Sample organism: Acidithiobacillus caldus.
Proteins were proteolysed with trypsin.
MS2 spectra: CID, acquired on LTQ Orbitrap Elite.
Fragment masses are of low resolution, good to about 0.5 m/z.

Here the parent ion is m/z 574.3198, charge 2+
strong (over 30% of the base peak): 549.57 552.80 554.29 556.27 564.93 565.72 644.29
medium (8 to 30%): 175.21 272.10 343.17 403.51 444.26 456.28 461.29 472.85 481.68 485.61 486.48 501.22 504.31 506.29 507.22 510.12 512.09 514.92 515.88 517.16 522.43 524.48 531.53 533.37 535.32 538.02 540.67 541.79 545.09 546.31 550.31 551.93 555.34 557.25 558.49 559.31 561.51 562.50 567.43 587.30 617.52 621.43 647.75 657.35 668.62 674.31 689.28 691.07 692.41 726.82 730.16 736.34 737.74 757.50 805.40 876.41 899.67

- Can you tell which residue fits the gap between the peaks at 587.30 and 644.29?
  gap=56.99; residue=glycine (G); residue mass=57.02

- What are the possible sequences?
  TFAALGMIAPR
How sure: 99%

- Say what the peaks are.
  y1 175.21, y2 272.10, y3 343.17, y4 456.28, y5 587.30, y6 644.29, y7 757.50, b5 504.31, b7 692.41, b8 805.40, b9 876.41, b7-H2O 674.31, precursor-H2O^2 565.72

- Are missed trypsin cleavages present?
  No site was missed.

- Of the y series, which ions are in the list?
  y1, y2, y3, y4, y5, y6 and y7.

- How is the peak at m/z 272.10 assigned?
  m/z: 272.10 | Ion: y2 | Description: the last 2 residues (PR), charge 1+